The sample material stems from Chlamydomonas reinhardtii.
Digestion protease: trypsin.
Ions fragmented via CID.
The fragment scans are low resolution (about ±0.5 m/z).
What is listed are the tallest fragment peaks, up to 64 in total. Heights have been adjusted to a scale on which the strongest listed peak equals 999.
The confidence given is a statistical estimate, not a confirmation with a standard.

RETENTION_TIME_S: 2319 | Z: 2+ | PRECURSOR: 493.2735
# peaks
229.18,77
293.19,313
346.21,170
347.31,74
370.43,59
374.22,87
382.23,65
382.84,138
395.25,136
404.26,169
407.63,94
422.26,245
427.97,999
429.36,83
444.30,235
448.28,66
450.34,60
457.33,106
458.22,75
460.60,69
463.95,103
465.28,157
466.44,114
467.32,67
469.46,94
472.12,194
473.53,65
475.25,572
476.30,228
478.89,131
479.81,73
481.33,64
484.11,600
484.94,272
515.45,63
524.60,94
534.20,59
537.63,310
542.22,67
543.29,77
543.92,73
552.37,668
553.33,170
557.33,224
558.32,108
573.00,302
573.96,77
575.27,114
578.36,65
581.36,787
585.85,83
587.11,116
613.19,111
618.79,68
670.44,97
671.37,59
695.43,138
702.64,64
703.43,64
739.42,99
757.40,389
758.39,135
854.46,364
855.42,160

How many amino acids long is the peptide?
Peptide length = 9 residues.

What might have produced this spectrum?
1) MPSLLPAEK, 99%

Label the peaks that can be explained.
y4 444.30
y5 557.33
y6 670.44
y7 757.40
y8 854.46
y8++ 427.97
b2 229.18
b4 429.36
b5 542.22
y7-H2O 739.42
prec-H2O++ 484.11
y5 isotope 558.32
y7 isotope 758.39
y8 isotope 855.42

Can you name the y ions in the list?
y4, y5, y6, y7 and y8.

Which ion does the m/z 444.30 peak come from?
Identity of m/z 444.30: y4 - the last 4 residues (PAEK), charge 1+.